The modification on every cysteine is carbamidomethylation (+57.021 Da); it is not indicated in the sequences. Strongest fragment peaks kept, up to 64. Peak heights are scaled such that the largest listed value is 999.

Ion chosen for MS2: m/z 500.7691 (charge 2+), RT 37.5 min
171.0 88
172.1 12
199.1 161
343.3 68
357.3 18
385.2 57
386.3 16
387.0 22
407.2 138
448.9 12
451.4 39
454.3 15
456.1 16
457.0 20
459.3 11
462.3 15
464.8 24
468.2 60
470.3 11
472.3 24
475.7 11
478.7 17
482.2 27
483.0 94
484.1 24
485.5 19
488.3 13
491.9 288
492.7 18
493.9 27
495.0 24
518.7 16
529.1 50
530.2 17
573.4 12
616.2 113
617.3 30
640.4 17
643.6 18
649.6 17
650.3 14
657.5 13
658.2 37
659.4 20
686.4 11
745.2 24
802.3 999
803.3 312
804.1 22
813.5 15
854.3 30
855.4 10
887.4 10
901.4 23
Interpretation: VVGESGEPVK
Estimated confidence: high, 99%
Formula: C43H73N11O16
Precursor mass error: -0.0 ppm
Bond coverage: 6 of 9
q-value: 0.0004
Protein: Zinc finger protein Eos (Ikzf4, Q8C208)
Protein positions: 520-529
Precursor neutral mass: 999.524 Da
Stretches of unproven order: S5-E7, P8-V9
Labelled peaks:
171.0 88 a2
172.1 12 ?
199.1 161 b2
343.3 68 y3
357.3 18 ?
385.2 57 b4
386.3 16 b4 M+1
387.0 22 ?
407.2 138 ?
448.9 12 ?
451.4 39 y9++
454.3 15 ?
456.1 16 ?
457.0 20 ?
459.3 11 ?
462.3 15 ?
464.8 24 ?
468.2 60 ?
470.3 11 ?
472.3 24 ?
475.7 11 ?
478.7 17 ?
482.2 27 ?
483.0 94 ?
484.1 24 ?
485.5 19 ?
488.3 13 ?
491.9 288 p-H2O++
492.7 18 ?
493.9 27 ?
495.0 24 ?
518.7 16 ?
529.1 50 ?
530.2 17 ?
573.4 12 ?
616.2 113 y6
617.3 30 y6 M+1
640.4 17 ?
643.6 18 ?
649.6 17 ?
650.3 14 ?
657.5 13 ?
658.2 37 b7
659.4 20 b7 M+1
686.4 11 ?
745.2 24 y7
802.3 999 y8
803.3 312 y8 M+1
804.1 22 ?
813.5 15 ?
854.3 30 b9
855.4 10 b9 M+1
887.4 10 ?
901.4 23 y9

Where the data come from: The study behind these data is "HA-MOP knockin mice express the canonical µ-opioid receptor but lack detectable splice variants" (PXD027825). The sample under study is from Mus musculus. Recorded for this sample: material: brain HA immunoprecipitate, HA-MOP gel band; genotype: HA-MOP knock-in (HA-tagged Oprm1); treatment: morphine; dose: 30 mg/kg i.p; time: 30 min; extract: anti-HA immunoprecipitation, in-gel tryptic digest. Digested with trypsin. Peptides were fragmented with CID and the spectra were recorded on LTQ Orbitrap Velos. Expect fragment mass errors of up to 0.5 m/z.